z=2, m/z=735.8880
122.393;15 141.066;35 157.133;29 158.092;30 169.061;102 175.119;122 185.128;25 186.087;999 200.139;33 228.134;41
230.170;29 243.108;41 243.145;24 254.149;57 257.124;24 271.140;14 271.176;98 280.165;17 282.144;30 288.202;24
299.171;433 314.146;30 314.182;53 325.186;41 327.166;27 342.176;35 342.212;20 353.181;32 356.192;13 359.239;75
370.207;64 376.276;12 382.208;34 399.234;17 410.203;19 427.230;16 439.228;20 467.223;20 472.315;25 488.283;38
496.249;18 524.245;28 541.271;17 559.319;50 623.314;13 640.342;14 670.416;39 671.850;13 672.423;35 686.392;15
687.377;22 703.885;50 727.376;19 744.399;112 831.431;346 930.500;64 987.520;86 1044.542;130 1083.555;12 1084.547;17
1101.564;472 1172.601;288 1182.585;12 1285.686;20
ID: ANIAGGGVSGQAEALR
Confidence in the match: confident
Other candidates: n/a
Formula: C60H103N21O22; Intensity explained: 86%; Cleavages seen: 14 of 15; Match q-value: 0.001; Taxon: Oceanidesulfovibrio marinus; Precursor neutral mass: 1469.761 Da
Peak labels: 186.087 = b2; 1101.564 = y12; 299.171 = b3; 831.431 = y8; 1172.601 = y13; 1044.542 = y11; 175.119 = y1; 744.399 = y7; 169.061 = b2-NH3; 271.176 = a3; 987.520 = y10; 359.239 = y3; 370.207 = b4; 930.500 = y9; 559.319 = y5; 228.134 = internal NI; 243.108 = internal AGGG; 488.283 = y4; 200.139 = internal NI-CO; 353.181 = b4-NH3; 158.092 = a2; 282.144 = b3-NH3; 157.133 = internal IA-CO; 524.245 = b7-NH3; 185.128 = internal IA; 257.124 = internal GQA; 288.202 = y2; 687.377 = y6; 342.212 = y3-NH3; 1285.686 = y14; 467.223 = b6-NH3; 410.203 = b5-NH3; 727.376 = b9; 541.271 = b7; 1084.547 = y12-NH3; 399.234 = a5; 427.230 = b5; 271.140 = internal GGGV; 640.342 = b8; 623.314 = b8-NH3; 356.192 = internal NIAG; 1083.555 = y12-H2O

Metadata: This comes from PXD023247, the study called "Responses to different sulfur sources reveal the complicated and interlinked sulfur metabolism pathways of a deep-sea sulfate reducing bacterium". Organism: Oceanidesulfovibrio marinus. The sample: run type: fraction series; strain: CS1; material: cells. The protein sample was treated with trypsin for digestion. Instrument: Q Exactive Plus, HCD.